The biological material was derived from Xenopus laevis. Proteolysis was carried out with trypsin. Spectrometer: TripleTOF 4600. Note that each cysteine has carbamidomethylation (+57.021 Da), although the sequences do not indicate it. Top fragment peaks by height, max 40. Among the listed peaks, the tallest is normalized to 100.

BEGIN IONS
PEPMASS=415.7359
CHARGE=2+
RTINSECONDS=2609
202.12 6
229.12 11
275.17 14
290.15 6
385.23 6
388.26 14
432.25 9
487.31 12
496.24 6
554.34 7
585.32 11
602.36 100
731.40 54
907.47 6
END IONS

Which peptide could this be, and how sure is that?
VEDVLGAK (confidence 99%)

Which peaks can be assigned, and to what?
602.36: y6; 731.40: y7; 388.26: y4; 275.17: y3; 585.32: y6-NH3

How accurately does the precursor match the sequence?
Error in ppm: +3.3 (calculated m/z 415.7345).

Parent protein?
Large ribosomal subunit protein mL46 (mrpl46.L, A0A1L8H0Y3), residues 222 to 229.

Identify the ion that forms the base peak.
The ion y6 accounts for m/z 602.36: the last 6 residues (DVLGAK), charge 1+.